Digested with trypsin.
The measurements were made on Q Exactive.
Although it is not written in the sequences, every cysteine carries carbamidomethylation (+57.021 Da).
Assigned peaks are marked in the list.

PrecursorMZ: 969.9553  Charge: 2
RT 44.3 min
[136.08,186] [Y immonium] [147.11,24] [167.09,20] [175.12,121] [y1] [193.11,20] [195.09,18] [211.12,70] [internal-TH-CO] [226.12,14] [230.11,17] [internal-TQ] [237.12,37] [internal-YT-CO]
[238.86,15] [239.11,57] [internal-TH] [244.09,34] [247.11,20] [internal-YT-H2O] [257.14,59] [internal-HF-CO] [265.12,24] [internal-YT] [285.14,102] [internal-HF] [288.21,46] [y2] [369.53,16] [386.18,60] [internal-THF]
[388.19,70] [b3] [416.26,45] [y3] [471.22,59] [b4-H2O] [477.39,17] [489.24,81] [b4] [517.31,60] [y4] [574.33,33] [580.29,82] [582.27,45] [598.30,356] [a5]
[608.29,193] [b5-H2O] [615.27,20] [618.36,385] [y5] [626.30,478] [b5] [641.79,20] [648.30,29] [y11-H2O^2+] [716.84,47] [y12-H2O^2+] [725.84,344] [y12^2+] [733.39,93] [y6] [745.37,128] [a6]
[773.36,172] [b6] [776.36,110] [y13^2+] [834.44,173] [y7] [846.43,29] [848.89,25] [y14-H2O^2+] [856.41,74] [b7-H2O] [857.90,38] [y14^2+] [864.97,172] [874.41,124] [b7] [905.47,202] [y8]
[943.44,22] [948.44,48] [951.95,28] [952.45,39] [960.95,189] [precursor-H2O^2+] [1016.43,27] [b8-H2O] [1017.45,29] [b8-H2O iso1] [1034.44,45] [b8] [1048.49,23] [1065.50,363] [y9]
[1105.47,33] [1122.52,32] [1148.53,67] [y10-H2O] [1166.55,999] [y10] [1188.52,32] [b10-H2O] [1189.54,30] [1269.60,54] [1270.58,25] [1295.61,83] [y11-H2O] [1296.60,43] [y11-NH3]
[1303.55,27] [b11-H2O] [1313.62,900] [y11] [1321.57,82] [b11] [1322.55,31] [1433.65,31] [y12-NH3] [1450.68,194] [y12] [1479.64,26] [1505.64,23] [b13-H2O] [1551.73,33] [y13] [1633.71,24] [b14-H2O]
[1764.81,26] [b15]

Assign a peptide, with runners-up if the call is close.
[Gln->pyro-Glu]-QIYTHFTCATDTTQIR, 99%

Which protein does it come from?
Uncharacterized protein (FUG_LOCUS407374, A0A2H3HBK8, Gibberella zeae), residues 317 to 332.